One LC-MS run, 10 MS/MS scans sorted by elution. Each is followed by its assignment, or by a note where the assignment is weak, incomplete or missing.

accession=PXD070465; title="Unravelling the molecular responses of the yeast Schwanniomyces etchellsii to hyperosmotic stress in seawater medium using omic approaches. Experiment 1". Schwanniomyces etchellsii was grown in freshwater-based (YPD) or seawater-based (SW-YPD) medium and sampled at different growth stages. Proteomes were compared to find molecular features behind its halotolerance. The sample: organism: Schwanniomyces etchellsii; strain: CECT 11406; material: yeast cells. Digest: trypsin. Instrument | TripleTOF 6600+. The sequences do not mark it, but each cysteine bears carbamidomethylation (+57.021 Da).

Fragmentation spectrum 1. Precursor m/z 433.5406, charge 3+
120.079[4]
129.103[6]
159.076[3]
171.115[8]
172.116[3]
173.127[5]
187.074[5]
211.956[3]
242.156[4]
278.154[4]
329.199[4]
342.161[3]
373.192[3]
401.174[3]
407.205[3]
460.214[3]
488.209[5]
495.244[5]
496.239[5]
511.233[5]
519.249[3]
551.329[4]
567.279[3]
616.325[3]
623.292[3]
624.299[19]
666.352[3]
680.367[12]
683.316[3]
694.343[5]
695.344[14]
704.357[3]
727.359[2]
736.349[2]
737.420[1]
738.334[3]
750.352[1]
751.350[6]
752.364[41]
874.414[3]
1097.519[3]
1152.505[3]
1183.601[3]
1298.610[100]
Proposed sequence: DRESKFEEMK
P(correct): 90%
Molecular formula: C54H87N15O20S
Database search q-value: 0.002
Matched peaks: y_2 at 278.154 | y_5 at 683.316 | y_5²⁺ at 342.161 | y_9 at 1183.601 | b_3 at 401.174 | b_4 at 488.209 | b_8²⁺ at 511.233 | b_9 at 1152.505 | y_1-H2O at 129.103 | b_6-H2O²⁺ at 373.192 | b_7-H2O at 874.414 | a_4 at 460.214 | prec at 1298.610 | imm(F) at 120.079

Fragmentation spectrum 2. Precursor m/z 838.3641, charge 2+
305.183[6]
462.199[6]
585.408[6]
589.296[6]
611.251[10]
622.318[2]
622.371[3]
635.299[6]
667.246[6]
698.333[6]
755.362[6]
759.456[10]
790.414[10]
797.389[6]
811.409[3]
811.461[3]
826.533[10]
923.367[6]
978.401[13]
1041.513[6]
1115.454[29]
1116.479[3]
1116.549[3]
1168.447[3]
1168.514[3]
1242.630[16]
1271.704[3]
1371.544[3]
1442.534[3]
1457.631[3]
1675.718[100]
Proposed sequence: AFENVHGAEDDADASK
P(correct): 90%
Molecular formula: C69H102N20O29
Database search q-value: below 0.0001
Matched peaks: y_3 at 305.183 | y_10 at 978.401 | y_11 at 1115.454 | y_14 at 1457.631 | b_4 at 462.199 | b_6 at 698.333 | b_7 at 755.362 | b_13 at 1371.544 | b_11-NH3 at 1168.447 | prec at 1675.718

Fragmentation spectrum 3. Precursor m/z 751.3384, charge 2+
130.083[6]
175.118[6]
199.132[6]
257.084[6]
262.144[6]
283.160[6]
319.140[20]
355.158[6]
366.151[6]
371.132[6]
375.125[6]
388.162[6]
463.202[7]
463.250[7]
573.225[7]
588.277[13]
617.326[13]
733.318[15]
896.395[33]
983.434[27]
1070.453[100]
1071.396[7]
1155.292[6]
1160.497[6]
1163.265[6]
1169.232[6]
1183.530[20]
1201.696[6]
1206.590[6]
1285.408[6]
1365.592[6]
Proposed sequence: FGNISSSQSMSNSR
P(correct): 90%
Molecular formula: C59H96N20O24S
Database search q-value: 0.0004
Matched peaks: y_1 at 175.118 | y_8 at 896.395 | y_9 at 983.434 | y_10 at 1070.453 | y_11 at 1183.530 | b_3 at 319.140 | b_6-H2O at 588.277

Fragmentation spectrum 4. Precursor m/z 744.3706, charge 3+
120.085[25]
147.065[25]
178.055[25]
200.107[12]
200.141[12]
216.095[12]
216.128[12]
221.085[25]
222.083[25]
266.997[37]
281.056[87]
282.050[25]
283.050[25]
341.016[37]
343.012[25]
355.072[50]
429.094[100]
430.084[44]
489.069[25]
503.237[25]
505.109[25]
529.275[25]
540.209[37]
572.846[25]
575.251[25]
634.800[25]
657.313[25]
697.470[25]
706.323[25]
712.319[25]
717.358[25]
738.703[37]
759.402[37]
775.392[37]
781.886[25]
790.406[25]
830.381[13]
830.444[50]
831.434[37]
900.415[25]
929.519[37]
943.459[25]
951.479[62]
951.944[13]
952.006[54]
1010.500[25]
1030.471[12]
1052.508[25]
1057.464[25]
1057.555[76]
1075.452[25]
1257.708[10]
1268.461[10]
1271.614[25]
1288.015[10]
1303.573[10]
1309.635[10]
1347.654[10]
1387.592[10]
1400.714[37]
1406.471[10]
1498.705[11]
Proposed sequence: QSNPELYENVQVASLHSTSK
P(correct): 90%
Molecular formula: C95H151N27O35
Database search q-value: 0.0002
Matched peaks: y_7 at 759.402 | y_8 at 830.444 | y_9 at 929.519 | y_10 at 1057.555 | y_10²⁺ at 529.275 | y_14²⁺ at 781.886 | y_17²⁺ at 951.479 | b_2 at 216.095 | b_9 at 1075.452 | y_2-H2O at 216.128 | b_9-H2O at 1057.464 | prec-NH3³⁺ at 738.703

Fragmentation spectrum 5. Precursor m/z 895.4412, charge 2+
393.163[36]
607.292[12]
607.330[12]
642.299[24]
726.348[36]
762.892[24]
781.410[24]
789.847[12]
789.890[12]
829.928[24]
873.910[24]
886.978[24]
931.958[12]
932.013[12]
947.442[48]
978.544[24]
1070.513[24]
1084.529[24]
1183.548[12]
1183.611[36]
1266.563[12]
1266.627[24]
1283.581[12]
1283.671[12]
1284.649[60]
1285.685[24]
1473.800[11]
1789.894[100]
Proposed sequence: MFNITVENPEGADKPK
P(correct): 90%
Molecular formula: C78H124N20O26S
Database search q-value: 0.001
Matched peaks: y_10 at 1084.529 | y_11 at 1183.611 | y_12 at 1284.649 | y_15²⁺ at 829.928 | b_3 at 393.163 | b_5 at 607.292 | y_12-H2O at 1266.627 | prec at 1789.894

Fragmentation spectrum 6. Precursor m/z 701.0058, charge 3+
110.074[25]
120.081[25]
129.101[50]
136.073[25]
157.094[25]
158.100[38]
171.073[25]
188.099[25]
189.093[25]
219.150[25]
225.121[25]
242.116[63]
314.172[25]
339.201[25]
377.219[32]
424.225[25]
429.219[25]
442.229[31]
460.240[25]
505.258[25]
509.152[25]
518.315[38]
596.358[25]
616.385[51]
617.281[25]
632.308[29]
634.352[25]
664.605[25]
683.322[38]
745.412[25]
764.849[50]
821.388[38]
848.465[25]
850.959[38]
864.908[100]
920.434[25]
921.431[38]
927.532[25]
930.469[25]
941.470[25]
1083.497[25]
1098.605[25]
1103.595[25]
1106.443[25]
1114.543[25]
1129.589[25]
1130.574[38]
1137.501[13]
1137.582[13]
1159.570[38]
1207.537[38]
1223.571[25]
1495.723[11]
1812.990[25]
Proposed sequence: STAISLYASMDDDDVKEIK
P(correct): 90%
Molecular formula: C89H145N21O35S
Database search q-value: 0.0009
Matched peaks: y_10 at 1207.537 | y_12²⁺ at 683.322 | y_13²⁺ at 764.849 | y_14²⁺ at 821.388 | y_15²⁺ at 864.908 | y_16²⁺ at 921.431 | b_5 at 460.240 | y_1-H2O at 129.101 | b_2-H2O at 171.073 | b_3-H2O at 242.116 | b_5-H2O at 442.229 | imm(Y) at 136.073

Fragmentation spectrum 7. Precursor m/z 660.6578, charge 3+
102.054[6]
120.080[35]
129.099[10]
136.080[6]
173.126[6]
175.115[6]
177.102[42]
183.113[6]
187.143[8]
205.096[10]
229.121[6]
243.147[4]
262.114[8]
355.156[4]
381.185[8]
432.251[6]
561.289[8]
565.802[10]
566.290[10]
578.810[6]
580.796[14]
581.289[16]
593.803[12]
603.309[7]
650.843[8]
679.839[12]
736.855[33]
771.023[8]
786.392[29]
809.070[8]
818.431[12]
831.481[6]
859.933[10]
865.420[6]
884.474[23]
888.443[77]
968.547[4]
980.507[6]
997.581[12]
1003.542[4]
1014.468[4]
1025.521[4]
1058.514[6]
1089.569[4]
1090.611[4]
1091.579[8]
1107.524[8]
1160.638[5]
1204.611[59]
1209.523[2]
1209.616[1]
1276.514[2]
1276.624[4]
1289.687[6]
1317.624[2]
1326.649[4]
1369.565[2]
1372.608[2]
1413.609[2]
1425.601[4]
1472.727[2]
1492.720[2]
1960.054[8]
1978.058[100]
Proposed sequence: GFGFVNFENHESALNAVK
P(correct): 90%
Molecular formula: C90H130N24O27
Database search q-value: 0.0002
Matched peaks: y_12²⁺ at 679.839 | y_13 at 1472.727 | y_13²⁺ at 736.855 | y_14²⁺ at 786.392 | y_15²⁺ at 859.933 | y_16²⁺ at 888.443 | b_2 at 205.096 | b_3 at 262.114 | a_2 at 177.102 | imm(E) at 102.054 | imm(F) at 120.080

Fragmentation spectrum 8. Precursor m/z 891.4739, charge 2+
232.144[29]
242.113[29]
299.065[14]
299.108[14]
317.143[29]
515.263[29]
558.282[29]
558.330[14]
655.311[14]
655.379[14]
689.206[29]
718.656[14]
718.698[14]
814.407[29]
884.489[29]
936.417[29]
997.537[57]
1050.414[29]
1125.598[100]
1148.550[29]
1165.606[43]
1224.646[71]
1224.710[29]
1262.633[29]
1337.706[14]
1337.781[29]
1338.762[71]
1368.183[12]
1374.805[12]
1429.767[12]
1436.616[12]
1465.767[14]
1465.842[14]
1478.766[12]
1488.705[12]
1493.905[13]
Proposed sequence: TGASQLVQNDIFTIFK
P(correct): 90%
Molecular formula: C81H128N20O25
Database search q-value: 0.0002
Matched peaks: y_5 at 655.379 | y_8 at 997.537 | y_9 at 1125.598 | y_10 at 1224.646 | b_4 at 317.143 | b_6 at 558.282

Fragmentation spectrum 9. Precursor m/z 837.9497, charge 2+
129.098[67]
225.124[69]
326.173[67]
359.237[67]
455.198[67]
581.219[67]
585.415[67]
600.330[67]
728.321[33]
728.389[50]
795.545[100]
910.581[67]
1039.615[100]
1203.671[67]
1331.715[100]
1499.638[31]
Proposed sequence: [+42.0106]-SLTEYEDPIILLAR
P(correct): 90%
Molecular formula: C76H123N17O25
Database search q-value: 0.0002
Matched peaks: y_3 at 359.237 | y_5 at 585.415 | y_7 at 795.545 | y_8 at 910.581 | y_9 at 1039.615 | y_11 at 1331.715 | b_2-H2O at 225.124 | b_3-H2O at 326.173

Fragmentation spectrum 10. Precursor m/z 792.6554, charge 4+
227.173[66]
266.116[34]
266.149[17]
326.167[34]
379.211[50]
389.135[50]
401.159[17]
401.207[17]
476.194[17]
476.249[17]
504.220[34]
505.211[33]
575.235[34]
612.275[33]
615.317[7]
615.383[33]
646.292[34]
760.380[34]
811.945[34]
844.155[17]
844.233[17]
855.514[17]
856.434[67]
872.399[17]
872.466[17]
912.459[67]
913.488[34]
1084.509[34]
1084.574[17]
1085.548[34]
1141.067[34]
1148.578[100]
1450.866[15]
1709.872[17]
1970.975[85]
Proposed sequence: ILAAPDSGFPDIFNSGMFLLRPNVTDFGR
P(correct): 60%
Matched peaks: y_3 at 379.211 | y_15 at 1709.872 | y_16²⁺ at 912.459 | y_17 at 1970.975 | y_20²⁺ at 1148.578 | b_2 at 227.173 | b_9 at 872.466 | int(PDI) at 326.167